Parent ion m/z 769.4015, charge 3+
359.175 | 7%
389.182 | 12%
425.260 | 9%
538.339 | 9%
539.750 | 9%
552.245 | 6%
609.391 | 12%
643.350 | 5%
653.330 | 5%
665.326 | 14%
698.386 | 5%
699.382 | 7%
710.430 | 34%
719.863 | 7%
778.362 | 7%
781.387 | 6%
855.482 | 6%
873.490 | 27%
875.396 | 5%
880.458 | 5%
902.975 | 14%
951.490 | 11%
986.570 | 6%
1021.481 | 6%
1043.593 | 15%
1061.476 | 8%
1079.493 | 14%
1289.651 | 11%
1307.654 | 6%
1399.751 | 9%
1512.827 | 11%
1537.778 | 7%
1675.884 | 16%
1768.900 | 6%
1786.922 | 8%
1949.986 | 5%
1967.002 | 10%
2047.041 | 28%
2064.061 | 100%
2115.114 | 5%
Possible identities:
1) LEPYQYLNNQGLYTALHLR: 0.99
Calculated mass: 2305.1855 Da; Matched intensity: 71%; Bonds covered: 13 of 18; Source protein: Olfactomedin 4-like 2 (si:ch211-194m7.8, A0A060X8D9); Protein positions: 86-104; Observed mass: 2305.183 Da
Fragment ions:
389.182	internal PYQ
425.260	y3
538.339	y4
552.245	internal PYQY
609.391	y5
643.350	y11++
665.326	internal PYQYL
710.430	y6
855.482	y7-H2O
873.490	y7
986.570	y8
1021.481	b8
1043.593	y9
1399.751	y12
1512.827	y13
1675.884	y14
1786.922	y15-NH3
1949.986	y16-NH3
1967.002	y16
2047.041	y17-NH3
2064.061	y17
Likely interfering peptide: MVQEVAVQLFMDK, charge 2, m/z 769.39; its peaks: b3 359.175, y5 653.330, y6 781.387, y7 880.458, y8 951.490, y11 1307.654

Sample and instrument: The peptides result from digestion with trypsin. Recorded on timsTOF Pro.